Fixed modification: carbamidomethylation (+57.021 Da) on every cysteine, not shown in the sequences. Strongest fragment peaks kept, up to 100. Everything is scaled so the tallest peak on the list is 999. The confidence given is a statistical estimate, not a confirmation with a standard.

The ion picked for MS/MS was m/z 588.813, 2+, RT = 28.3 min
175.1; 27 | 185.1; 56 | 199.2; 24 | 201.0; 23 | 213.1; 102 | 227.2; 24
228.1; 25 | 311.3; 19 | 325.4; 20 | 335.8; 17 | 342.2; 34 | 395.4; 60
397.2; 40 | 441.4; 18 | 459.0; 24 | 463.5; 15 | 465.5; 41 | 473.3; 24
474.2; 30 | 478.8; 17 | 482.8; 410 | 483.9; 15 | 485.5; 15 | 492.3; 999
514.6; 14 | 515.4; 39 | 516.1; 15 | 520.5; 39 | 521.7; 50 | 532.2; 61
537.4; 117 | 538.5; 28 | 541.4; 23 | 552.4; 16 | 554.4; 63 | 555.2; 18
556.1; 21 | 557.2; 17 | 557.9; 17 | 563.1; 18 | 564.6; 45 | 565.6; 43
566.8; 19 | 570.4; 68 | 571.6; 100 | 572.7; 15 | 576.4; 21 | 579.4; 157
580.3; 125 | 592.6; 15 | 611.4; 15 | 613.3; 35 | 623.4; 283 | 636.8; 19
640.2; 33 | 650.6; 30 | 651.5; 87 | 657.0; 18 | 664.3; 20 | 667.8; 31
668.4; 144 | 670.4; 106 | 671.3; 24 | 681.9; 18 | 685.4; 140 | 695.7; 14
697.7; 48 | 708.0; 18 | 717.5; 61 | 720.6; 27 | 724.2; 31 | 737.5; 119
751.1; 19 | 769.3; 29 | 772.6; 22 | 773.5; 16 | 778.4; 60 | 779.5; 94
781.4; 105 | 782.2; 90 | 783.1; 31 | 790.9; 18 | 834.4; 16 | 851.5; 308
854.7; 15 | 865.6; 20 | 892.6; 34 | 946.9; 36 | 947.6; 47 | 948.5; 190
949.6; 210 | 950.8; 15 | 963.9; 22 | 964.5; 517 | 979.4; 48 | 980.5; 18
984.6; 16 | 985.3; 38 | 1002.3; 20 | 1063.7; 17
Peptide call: LVLNNMPGYR
Match confidence: confident, 99%
Chemical formula: C52H85N15O14S | Matched intensity: 50% | Precursor neutral mass: 1175.611 Da
Fragment ions: {"175.1": "y1", "213.1": "b2", "395.4": "y3", "482.8": "y8(2+)", "492.3": "y4", "537.4": "b5-NH3", "538.5": "b5-NH3 M+1", "554.4": "b5", "623.4": "y5", "668.4": "b6-NH3", "685.4": "b6", "737.5": "y6", "851.5": "y7", "964.5": "y8"}

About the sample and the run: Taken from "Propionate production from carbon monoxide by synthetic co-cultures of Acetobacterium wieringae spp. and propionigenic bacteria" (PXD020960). Organisms in this study: Acetobacterium wieringae and Anaerotignum neopropionicum DSM 3847. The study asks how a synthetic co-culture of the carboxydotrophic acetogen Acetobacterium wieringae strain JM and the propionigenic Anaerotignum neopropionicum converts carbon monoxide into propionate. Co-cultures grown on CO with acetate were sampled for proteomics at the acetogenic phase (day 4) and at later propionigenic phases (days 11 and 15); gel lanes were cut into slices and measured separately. Conditions of this sample: strain: Acetobacterium wieringae strain JM + Anaerotignum neopropionicum DSM 3847; material: cell pellet; treatment: carbon monoxide with 20 mM acetate; medium: basal medium with 1 mM formate, 0.1 g/L yeast extract, 20 mM acetate, CO/N2/CO2 (50:30:20) headspace; time: day 15; extract: SDS lysate, in-gel trypsin digest; fraction: gel slice 1. The proteins were cleaved with trypsin. The instrument was LTQ Orbitrap, and the fragmentation method was CID. Fragments were measured at unit resolution, so match them within 0.5 m/z.